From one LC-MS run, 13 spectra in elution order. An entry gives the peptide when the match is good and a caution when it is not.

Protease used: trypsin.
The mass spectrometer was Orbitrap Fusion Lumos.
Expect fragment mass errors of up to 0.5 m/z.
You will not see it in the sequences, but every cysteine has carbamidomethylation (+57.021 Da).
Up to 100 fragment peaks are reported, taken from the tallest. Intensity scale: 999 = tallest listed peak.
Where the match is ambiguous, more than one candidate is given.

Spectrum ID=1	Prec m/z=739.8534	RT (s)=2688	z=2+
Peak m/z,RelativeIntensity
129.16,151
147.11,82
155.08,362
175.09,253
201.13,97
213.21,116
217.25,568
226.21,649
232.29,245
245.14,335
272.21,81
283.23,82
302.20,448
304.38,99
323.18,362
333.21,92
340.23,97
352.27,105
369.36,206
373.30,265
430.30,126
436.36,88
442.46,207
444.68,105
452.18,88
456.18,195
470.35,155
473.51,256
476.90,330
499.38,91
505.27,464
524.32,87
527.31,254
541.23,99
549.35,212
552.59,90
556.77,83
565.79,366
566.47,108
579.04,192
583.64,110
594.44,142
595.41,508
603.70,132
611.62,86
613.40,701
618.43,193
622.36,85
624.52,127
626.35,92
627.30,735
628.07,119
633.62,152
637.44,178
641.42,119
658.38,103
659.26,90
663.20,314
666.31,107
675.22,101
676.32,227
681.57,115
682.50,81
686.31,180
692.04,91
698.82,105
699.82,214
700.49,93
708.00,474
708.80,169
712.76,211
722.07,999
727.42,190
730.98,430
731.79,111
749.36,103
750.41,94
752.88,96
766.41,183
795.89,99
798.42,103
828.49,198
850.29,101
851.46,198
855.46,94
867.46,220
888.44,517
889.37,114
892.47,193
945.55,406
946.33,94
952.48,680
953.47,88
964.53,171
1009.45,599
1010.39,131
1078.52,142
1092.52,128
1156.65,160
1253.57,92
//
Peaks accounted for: 627.30 -> y12(2+), 613.40 -> y5, 952.48 -> y9, 226.21 -> b3, 1009.45 -> y10, 595.41 -> y5-18, 505.27 -> y10(2+), 730.98 -> precursor-18(2+), 323.18 -> b4, 155.08 -> b2, 476.90 -> y9(2+), 527.31 -> b6, 175.09 -> y1, 232.29 -> y2, 369.36 -> y3, 579.04 -> y11(2+), 727.42 -> y6, 1156.65 -> y11, 470.35 -> b5, 1010.39 -> y10 isotope, 1092.52 -> b12-18, 798.42 -> y7, 855.46 -> y8, 1253.57 -> y12, 452.18 -> b5-18, 953.47 -> y9 isotope
Best hit: (+26)-AGAPFGPGANPM(ox)HGR, probable
Matched intensity: 39%

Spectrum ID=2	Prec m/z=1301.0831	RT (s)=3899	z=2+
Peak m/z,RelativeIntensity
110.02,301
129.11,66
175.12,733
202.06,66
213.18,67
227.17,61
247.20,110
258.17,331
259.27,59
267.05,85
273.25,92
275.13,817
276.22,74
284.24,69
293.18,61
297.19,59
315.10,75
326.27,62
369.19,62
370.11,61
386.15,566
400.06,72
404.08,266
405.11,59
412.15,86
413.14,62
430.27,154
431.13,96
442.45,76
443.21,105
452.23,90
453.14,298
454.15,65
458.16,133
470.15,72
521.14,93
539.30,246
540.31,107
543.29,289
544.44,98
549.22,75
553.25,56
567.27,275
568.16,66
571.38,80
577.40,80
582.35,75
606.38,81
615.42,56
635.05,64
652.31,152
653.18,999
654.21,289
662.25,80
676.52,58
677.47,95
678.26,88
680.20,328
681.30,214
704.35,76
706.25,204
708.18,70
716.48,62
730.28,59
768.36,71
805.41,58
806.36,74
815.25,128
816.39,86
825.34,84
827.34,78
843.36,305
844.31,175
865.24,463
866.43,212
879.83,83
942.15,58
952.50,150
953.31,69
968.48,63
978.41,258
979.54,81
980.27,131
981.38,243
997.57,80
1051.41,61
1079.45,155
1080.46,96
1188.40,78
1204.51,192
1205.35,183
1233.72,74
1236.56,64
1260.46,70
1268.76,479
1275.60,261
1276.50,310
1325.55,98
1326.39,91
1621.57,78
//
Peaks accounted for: 653.18 -> y5, 275.13 -> b2, 175.12 -> y1, 386.15 -> b3-18, 865.24 -> y7, 680.20 -> b5, 843.36 -> b6, 453.14 -> y3, 654.21 -> y5 isotope, 567.27 -> b4, 404.08 -> b3, 1275.60 -> y11, 978.41 -> y8, 866.43 -> y7 isotope, 1204.51 -> y10, 1205.35 -> y10 isotope, 844.31 -> b6 isotope, 1079.45 -> b8, 652.31 -> a5, 980.27 -> b7, 815.25 -> a6, 247.20 -> a2, 1325.55 -> b10, 1080.46 -> b8 isotope, 1326.39 -> b10 isotope, 825.34 -> b6-18, 879.83 -> y15(2+), 979.54 -> y8 isotope, 662.25 -> b5-18, 582.35 -> y4, 549.22 -> b4-18, 768.36 -> y6, 568.16 -> b4 isotope, 454.15 -> y3 isotope, 1051.41 -> a8, 405.11 -> b3 isotope
Best hit: HHEYLYHVMDAPEIPDAEYDR picked at isotope +1, confident
Chemical formula: C116H162N30O37S
Matched intensity: 55%

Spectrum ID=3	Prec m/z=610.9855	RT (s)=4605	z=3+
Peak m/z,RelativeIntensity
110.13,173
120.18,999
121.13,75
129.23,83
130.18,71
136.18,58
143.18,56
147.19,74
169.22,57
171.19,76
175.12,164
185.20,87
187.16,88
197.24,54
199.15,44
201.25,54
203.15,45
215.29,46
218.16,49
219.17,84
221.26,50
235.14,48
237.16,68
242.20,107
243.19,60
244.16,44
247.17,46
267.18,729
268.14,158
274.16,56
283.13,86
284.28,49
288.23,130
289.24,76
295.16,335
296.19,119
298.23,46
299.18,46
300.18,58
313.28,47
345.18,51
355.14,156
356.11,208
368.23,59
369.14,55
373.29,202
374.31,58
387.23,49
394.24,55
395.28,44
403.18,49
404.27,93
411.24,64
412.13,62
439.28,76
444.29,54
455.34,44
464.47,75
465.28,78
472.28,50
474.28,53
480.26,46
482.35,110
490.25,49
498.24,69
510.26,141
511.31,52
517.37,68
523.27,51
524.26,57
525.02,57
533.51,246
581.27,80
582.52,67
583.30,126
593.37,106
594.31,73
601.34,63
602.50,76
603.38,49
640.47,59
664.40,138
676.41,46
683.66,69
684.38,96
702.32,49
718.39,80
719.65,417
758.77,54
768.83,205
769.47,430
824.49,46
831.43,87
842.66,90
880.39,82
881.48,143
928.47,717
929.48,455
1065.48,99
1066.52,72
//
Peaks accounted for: 120.18 -> imm F, 267.18 -> a2, 928.47 -> y8, 929.48 -> y8 isotope, 719.65 -> y13(2+), 295.16 -> b2, 533.51 -> y9(2+), 768.83 -> y14(2+), 373.29 -> y3, 110.13 -> imm H, 175.12 -> y1, 583.30 -> y10(2+) or y5-18, 1065.48 -> y9, 842.66 -> y15(2+), 187.16 -> y3(2+), 831.43 -> y7, 465.28 -> b4, 1066.52 -> y9 isotope, 601.34 -> y5, 640.47 -> y11(2+), 374.31 -> y3 isotope, 274.16 -> y2, 394.24 -> b3, 702.32 -> y6
Best hit: FFVASDVHPQ(deam)TLDVVR, confident
Chemical formula: C84H127N21O25
Matched intensity: 49%

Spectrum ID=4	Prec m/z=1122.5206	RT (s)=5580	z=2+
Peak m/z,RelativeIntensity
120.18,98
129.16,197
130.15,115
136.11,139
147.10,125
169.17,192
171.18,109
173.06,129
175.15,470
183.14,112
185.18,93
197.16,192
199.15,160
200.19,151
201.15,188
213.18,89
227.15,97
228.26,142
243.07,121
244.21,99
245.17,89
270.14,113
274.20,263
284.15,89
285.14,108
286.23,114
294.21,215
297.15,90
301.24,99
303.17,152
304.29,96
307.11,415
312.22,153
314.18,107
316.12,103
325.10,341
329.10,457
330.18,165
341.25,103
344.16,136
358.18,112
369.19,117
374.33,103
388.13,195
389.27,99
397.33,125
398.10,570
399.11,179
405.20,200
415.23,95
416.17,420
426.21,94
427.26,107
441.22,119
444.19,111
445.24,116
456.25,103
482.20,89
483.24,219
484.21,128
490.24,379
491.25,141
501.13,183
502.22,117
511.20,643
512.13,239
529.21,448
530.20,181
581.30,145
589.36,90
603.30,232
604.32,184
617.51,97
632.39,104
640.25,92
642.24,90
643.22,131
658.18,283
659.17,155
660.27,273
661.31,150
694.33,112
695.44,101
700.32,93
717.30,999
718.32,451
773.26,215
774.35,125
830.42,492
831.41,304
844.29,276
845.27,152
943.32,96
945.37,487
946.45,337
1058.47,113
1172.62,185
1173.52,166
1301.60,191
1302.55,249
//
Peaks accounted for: 717.30 -> y7, 511.20 -> b5-18, 398.10 -> b4-18, 830.42 -> y8, 945.37 -> y9, 175.15 -> y1, 329.10 -> b3, 718.32 -> y7 isotope, 529.21 -> b5, 416.17 -> b4, 946.45 -> y9 isotope, 831.41 -> y8 isotope, 658.18 -> b6, 844.29 -> b8, 660.27 -> y6, 274.20 -> y2, 512.13 -> b5-18 isotope, 603.30 -> y5, 773.26 -> b7, 405.20 -> y3, 388.13 -> a4 or y3-17, 169.17 -> b2, 1301.60 -> y12, 1172.62 -> y11, 501.13 -> a5, 530.20 -> b5 isotope, 399.11 -> b4-18 isotope, 1173.52 -> y11 isotope, 659.17 -> b6 isotope, 845.27 -> b8 isotope, 661.31 -> y6 isotope, 774.35 -> b7 isotope, 1058.47 -> y10, 943.32 -> b9, 700.32 -> y7-17, 640.25 -> b6-18
Best hit: (pyro)-EGCSLEDAVENIDIGGPTMVR, likely

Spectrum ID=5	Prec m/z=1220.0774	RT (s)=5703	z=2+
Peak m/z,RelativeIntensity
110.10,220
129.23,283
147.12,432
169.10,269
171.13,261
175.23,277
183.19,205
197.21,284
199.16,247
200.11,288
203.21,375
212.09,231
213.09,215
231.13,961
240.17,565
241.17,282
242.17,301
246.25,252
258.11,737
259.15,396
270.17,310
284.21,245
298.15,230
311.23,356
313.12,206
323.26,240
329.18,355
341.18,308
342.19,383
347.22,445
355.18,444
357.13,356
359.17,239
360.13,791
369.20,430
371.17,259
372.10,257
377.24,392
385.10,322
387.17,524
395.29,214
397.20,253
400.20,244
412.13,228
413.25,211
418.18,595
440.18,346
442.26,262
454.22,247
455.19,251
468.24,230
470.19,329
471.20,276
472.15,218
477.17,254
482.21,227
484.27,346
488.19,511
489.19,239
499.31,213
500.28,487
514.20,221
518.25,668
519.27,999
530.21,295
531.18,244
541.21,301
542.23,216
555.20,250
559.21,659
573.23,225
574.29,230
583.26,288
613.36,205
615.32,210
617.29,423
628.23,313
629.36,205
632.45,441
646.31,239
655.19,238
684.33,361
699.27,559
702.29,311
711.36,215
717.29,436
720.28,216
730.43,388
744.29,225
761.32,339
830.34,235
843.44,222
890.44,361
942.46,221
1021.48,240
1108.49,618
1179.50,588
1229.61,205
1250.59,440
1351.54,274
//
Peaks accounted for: 519.27 -> y5, 231.13 -> b2, 360.13 -> b3, 559.21 -> b5, 1108.49 -> y10, 418.18 -> y4, 1179.50 -> y11, 699.27 -> b7-18, 488.19 -> b4, 347.22 -> y3, 632.45 -> y6, 1250.59 -> y12, 717.29 -> b7, 147.12 -> y1, 342.19 -> b3-18, 203.21 -> a2, 890.44 -> y8, 761.32 -> y7, 470.19 -> b4-18, 541.21 -> b5-18, 1351.54 -> y13, 246.25 -> y2, 400.20 -> y4-18, 1021.48 -> y9, 830.34 -> b8, 942.46 -> b9-17, 615.32 -> y6-17
Best hit: TEQ(deam)QAASLEETAASMEELTATVK, possible; or TEQQ(deam)AASLEETAASMEELTATVK, possible

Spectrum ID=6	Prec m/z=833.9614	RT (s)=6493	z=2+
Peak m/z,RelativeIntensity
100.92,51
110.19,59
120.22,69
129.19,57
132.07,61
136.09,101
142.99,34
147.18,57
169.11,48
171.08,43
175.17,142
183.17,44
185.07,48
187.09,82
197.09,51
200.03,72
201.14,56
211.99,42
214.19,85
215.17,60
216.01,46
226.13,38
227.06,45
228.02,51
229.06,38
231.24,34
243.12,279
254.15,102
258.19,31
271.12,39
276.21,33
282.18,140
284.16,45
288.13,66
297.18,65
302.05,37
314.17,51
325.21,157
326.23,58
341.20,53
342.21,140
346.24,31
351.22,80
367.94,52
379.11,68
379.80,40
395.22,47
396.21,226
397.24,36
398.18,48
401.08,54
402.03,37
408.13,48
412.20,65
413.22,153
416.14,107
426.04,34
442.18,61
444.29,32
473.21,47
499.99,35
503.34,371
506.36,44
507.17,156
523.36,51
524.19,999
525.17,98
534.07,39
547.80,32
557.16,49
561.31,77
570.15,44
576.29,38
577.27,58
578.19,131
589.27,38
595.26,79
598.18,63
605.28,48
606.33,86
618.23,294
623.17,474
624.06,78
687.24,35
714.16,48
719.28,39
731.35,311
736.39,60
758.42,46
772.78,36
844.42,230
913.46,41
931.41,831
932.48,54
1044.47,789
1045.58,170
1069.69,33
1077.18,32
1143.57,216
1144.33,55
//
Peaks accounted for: 524.19 -> b5, 931.41 -> y9, 1044.47 -> y10, 623.17 -> b6, 503.34 -> y5, 731.35 -> y7, 618.23 -> y6, 844.42 -> y8, 396.21 -> b4, 1143.57 -> y11, 1045.58 -> y10 isotope, 507.17 -> b5-17, 175.17 -> y1, 342.21 -> y3-17, 282.18 -> b3, 416.14 -> y4, 254.15 -> a3, 525.17 -> b5 isotope, 606.33 -> b6-17, 595.26 -> a6, 624.06 -> b6 isotope, 379.11 -> b4-17, 288.13 -> y2, 736.39 -> b7, 932.48 -> y9 isotope, 341.20 -> y3-18, 605.28 -> b6-18, 398.18 -> y4-18, 913.46 -> y9-18, 271.12 -> y2-17, 719.28 -> b7-17, 397.24 -> b4 isotope
Best hit: (pyro)-EAVNQVISLLDSGALR, likely

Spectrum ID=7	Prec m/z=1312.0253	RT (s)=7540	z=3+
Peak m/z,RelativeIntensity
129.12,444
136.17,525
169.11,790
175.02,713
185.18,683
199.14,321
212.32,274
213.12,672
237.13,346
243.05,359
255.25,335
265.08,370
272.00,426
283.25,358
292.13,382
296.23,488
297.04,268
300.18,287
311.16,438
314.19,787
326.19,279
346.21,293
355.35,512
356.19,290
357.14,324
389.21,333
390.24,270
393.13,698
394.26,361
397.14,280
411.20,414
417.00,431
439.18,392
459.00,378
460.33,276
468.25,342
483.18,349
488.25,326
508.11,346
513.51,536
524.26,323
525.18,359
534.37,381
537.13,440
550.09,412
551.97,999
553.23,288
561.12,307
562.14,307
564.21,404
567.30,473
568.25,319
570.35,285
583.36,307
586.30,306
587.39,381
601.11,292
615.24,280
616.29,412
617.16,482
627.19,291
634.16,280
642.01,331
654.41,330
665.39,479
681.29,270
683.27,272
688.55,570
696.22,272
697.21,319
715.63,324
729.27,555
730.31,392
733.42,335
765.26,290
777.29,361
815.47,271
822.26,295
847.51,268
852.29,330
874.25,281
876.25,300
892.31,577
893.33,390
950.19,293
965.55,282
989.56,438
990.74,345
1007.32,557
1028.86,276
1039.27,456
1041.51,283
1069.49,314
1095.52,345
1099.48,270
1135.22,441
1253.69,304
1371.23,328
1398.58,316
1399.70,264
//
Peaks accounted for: 314.19 -> b3, 175.02 -> y1, 185.18 -> a2, 213.12 -> b2, 892.31 -> y8 or b8, 729.27 -> y7, 136.17 -> imm Y, 1039.27 -> y19(2+), 989.56 -> y18(2+), 616.29 -> y6, 1095.52 -> y20(2+), 389.21 -> y3, 1371.23 -> y25(2+), 488.25 -> y4, 874.25 -> b8-18 or y8-18, 815.47 -> b15(2+)
Best hit: LVTYQTDANGQPVNQILVEAATDIDKELYLGAVVDR picked at isotope +2, likely; or LVTYQTDAN(deam)GQPVNQILVEAATDIDKELYLGAVVDR picked at isotope +1, unlikely; or LVTYQ(deam)TDANGQPVNQILVEAATDIDKELYLGAVVDR picked at isotope +1, unlikely

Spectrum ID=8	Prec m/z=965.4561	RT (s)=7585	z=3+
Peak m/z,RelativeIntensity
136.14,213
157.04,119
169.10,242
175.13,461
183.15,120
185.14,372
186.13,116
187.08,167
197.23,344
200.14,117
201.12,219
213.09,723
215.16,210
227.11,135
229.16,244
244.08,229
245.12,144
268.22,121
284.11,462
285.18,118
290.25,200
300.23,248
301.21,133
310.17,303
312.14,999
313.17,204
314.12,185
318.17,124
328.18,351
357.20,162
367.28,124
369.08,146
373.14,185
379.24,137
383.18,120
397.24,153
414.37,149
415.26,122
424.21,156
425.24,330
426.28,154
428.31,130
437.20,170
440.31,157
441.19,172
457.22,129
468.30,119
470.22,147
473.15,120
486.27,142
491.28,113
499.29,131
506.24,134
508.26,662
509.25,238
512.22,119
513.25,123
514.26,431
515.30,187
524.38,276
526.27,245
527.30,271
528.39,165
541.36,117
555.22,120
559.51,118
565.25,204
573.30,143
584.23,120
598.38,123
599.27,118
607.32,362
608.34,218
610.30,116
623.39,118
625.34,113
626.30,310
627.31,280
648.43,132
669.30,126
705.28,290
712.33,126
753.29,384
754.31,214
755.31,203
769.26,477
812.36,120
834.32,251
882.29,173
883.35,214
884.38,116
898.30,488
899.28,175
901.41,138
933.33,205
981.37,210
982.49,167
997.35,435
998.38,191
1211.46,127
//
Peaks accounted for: 175.13 -> y1, 997.35 -> b17(2+), 229.16 -> y2-17, 244.08 -> b2, 136.14 -> imm Y, 981.37 -> b8, 982.49 -> b8 isotope, 901.41 -> y8, 227.11 -> b2-17, 541.36 -> y5-17 or b5-17, 491.28 -> b8(2+)
Best hit: SRASRMYEFSDM(ox)AEVESTLEQLAAR picked at isotope +1, unlikely; or SRASRM(ox)YEFSDMAEVESTLEQLAAR picked at isotope +1, unlikely

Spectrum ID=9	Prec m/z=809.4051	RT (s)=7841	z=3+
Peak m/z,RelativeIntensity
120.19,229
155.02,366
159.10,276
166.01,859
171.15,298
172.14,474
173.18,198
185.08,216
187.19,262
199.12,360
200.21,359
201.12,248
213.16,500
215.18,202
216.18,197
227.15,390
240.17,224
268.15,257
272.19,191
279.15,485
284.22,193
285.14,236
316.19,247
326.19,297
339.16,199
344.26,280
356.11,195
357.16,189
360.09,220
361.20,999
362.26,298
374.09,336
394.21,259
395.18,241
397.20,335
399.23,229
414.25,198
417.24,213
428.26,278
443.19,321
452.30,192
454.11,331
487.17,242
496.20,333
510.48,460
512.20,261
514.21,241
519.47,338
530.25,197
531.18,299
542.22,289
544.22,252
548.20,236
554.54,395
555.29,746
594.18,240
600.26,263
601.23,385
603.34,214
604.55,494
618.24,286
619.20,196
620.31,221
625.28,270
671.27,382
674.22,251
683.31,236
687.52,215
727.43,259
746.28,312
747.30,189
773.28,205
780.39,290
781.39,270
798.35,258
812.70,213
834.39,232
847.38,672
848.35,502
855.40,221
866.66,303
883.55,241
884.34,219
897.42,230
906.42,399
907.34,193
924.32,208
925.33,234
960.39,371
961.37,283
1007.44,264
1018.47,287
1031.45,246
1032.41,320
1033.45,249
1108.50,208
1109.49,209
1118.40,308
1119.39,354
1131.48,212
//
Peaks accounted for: 166.01 -> y1, 279.15 -> y2, 906.42 -> b9, 601.23 -> b12-18(2+), 960.39 -> b19(2+), 344.26 -> b3-18, 394.21 -> y3, 594.18 -> y5, 548.20 -> b5, 530.25 -> b5-18, 907.34 -> b9 isotope
Best hit: FTLSVTSGISEPEVAVSQSLDLM(ox), likely

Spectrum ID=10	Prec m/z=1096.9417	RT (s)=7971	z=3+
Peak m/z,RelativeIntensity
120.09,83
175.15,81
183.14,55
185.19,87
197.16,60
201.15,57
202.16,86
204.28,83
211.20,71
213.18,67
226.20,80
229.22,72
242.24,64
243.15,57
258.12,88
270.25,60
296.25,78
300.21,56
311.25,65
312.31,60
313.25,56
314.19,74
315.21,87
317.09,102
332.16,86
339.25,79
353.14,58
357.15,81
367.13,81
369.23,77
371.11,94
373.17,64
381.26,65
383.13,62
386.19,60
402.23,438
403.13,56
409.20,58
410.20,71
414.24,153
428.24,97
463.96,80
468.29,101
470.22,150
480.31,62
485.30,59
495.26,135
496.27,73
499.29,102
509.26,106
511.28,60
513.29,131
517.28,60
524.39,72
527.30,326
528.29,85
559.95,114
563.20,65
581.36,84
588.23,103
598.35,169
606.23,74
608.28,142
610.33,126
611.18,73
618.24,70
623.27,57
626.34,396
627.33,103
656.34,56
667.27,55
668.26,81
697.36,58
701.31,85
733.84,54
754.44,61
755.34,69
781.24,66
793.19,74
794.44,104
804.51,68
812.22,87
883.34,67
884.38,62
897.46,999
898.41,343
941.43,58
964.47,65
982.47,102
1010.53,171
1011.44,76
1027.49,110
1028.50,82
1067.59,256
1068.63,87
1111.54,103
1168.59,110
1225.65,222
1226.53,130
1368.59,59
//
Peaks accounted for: 897.46 -> y9, 402.23 -> y4, 626.34 -> b7, 898.41 -> y9 isotope, 527.30 -> b6, 1067.59 -> y11, 1010.53 -> y10, 598.35 -> a7, 470.22 -> b5, 608.28 -> b7-18, 509.26 -> b6-18, 1111.54 -> y23(2+), 627.33 -> b7 isotope, 588.23 -> y6, 499.29 -> a6 or y5-18, 371.11 -> b4, 185.19 -> a2, 1068.63 -> y11 isotope, 528.29 -> b6 isotope, 701.31 -> y7, 175.15 -> y1, 1011.44 -> y10 isotope, 314.19 -> b3, 804.51 -> b17(2+), 213.18 -> b2, 964.47 -> b10, 517.28 -> y5, 353.14 -> b4-18, 403.13 -> y4 isotope
Best hit: IVTGVGVPQITAVSDAVEALEGLGIPVIADGGIR picked at isotope +2, possible; or IVTGVGVPQ(deam)ITAVSDAVEALEGLGIPVIADGGIR picked at isotope +1, unlikely

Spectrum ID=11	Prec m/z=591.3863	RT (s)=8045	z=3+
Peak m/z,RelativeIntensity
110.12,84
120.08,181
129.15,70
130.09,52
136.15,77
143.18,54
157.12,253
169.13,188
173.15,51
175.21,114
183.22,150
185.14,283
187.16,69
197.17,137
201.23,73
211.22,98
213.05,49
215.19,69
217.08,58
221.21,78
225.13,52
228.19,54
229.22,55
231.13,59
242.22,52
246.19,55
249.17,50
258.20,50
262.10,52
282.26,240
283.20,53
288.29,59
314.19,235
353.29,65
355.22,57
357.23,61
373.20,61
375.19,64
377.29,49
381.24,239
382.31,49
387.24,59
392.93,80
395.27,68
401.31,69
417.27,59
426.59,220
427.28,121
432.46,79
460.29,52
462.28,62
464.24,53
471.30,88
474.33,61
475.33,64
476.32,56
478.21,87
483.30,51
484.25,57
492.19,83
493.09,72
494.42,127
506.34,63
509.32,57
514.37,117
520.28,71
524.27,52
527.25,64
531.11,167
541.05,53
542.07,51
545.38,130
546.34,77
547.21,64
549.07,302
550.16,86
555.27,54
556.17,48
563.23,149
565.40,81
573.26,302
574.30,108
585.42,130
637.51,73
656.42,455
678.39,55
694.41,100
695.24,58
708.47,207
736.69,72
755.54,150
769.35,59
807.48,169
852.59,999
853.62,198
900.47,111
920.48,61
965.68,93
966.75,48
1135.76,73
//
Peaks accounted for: 852.59 -> y8, 656.42 -> y6, 185.14 -> b2, 157.12 -> a2 or y1-18, 314.19 -> b3, 708.47 -> b7, 853.62 -> y8 isotope, 807.48 -> b8, 755.54 -> y7, 585.42 -> y5, 427.28 -> b4, 514.37 -> y4, 175.21 -> y1, 965.68 -> y9, 637.51 -> b6, 1135.76 -> y11, 401.31 -> y3, 506.34 -> b5-18, 288.29 -> y2, 509.32 -> b10(2+), 483.30 -> y9(2+), 966.75 -> y9 isotope
Best hit: ALQ(deam)LPIAVLPVAALLLR, confident
Chemical formula: C85H150N20O20
Matched intensity: 37%

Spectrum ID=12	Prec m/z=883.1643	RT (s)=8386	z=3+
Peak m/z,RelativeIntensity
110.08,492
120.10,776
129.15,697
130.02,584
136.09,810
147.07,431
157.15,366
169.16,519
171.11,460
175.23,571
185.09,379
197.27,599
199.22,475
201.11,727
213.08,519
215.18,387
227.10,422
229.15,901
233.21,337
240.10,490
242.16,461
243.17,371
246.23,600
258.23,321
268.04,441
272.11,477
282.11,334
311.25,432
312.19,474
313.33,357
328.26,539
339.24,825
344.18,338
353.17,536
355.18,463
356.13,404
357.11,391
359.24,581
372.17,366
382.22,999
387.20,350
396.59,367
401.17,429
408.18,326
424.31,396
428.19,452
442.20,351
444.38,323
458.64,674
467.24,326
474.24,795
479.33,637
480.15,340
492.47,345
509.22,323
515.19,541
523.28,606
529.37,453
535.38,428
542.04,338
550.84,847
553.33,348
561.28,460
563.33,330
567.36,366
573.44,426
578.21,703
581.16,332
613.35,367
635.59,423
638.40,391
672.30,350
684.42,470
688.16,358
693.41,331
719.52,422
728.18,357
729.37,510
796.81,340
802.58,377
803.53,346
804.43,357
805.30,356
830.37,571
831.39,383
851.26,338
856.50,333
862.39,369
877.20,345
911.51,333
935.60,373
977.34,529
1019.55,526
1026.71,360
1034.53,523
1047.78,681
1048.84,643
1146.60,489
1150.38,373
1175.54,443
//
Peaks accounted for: 382.22 -> b4, 474.24 -> y4, 120.10 -> imm F, 578.21 -> b6, 479.33 -> b5, 246.23 -> y2, 359.24 -> y3, 830.37 -> y8, 169.16 -> a2, 729.37 -> y7, 268.04 -> b3, 147.07 -> y1, 573.44 -> y5, 831.39 -> y8 isotope, 672.30 -> y6
Best hit: (+26)-LGANPVPLQLAIGAEEAFTGVVDLVK, probable
Matched intensity: 19%

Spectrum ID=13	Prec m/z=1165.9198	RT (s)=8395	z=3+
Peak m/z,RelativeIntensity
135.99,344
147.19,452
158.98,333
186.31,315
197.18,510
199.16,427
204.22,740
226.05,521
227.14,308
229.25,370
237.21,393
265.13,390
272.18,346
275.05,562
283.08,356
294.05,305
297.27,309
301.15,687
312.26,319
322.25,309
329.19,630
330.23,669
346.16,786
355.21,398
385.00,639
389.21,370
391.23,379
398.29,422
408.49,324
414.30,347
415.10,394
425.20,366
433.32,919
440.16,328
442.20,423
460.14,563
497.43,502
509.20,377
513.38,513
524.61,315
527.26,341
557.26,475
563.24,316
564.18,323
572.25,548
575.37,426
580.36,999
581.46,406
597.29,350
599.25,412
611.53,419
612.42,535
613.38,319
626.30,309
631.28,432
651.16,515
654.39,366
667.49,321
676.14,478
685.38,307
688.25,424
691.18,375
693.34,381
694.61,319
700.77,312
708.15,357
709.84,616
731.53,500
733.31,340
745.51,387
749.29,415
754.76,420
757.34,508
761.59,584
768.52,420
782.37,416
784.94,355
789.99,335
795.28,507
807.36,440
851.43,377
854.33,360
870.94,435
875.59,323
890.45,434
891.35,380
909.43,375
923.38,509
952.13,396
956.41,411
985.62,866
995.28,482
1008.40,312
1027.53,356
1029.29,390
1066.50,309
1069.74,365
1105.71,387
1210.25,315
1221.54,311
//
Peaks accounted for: 580.36 -> y6, 433.32 -> y5, 346.16 -> y4, 204.22 -> y2, 329.19 -> b4, 612.42 -> b7, 513.38 -> b6, 147.19 -> y1, 581.46 -> y6 isotope, 693.34 -> y7, 1221.54 -> b25(2+)
Best hit: SAGIIAVNLN(deam)EGDELIGVDLTSGSDEVMLFSAAGK picked at isotope +2, possible; or SAGIIAVN(deam)LNEGDELIGVDLTSGSDEVMLFSAAGK picked at isotope +2, possible; or SAGIIAVNLNEGDELIGVDLTSGSDEVMLFSAAGK picked at isotope +3, unlikely